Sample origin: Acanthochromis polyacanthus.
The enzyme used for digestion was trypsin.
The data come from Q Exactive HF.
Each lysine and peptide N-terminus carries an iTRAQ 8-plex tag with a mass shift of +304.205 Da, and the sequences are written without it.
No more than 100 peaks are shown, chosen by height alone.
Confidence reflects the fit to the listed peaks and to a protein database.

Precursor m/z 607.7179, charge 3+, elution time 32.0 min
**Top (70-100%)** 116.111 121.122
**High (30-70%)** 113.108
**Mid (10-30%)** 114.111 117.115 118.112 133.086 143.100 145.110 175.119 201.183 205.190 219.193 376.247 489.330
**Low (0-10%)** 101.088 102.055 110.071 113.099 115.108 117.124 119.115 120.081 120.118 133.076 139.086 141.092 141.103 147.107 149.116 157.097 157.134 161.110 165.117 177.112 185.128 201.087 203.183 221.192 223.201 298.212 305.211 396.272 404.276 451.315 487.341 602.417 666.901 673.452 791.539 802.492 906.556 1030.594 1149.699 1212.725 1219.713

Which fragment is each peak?
102.06 -> E immonium, 113.11 -> tag reporter, 114.11 -> tag reporter, 115.11 -> tag reporter, 116.11 -> tag reporter, 117.12 -> tag reporter, 118.11 -> tag reporter, 119.12 -> tag reporter, 120.12 -> tag reporter, 121.12 -> tag reporter, 175.12 -> y1, 298.21 -> int. LLA, 305.21 -> tag ion, 376.25 -> b1, 396.27 -> y4^2, 489.33 -> b2, 602.42 -> b3, 666.90 -> y9^2, 673.45 -> b4, 791.54 -> y4, 802.49 -> b5, 906.56 -> y5, 1030.59 -> b7, 1219.71 -> y8

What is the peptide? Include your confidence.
{"ALLAELDALKR": "99%"}

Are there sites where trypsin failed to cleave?
Yes, 1; the enzyme did not cut after K10.

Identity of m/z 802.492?
At m/z 802.492: b5, corresponding to the first 5 residues (ALLAE), charge 1+.

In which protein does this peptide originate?
Neuronal intermediate filament family member 2 (A0A3Q1G6P4), residues 105 to 115.

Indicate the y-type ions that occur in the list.
y1, y4, y5, y8 and y9.